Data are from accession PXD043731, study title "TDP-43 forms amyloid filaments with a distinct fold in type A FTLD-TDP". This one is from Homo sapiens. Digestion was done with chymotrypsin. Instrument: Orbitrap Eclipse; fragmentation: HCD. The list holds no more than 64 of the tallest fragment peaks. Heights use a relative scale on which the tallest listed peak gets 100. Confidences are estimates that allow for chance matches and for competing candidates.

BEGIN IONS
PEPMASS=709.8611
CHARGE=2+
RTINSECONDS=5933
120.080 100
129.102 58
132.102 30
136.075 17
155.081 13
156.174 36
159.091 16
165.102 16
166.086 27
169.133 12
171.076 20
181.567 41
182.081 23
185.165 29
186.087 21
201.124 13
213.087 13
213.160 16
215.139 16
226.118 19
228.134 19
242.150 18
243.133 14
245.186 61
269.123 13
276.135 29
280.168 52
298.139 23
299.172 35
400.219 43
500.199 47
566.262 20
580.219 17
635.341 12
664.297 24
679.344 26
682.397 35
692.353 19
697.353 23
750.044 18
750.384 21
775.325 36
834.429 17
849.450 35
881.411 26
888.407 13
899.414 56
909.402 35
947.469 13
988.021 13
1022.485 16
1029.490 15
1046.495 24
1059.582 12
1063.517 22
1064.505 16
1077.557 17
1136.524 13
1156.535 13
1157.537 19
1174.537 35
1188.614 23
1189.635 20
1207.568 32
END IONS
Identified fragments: {"120.08": "Imm-F", "132.10": "y1", "245.19": "y2", "298.14": "internal PAE", "299.17": "b3", "400.22": "b4", "500.20": "internal PAESD", "635.34": "y5", "679.34": "b7-H2O", "697.35": "b7", "899.41": "b9", "1156.54": "b11-H2O", "1174.54": "b11"}
Ranked matches: {"IGQTPAESDFQLL": "very high, 99%"}
Chemical formula: C63H99N15O22
Precursor mass error: -0.9 ppm
Explained intensity: 31%
Bonds covered: 7 of 12
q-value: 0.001
Protein match: FERM, ARHGEF and pleckstrin domain-containing protein 1 (FARP1, Q9Y4F1)
Organism: Homo sapiens
Cleavage: one end was not made by the enzyme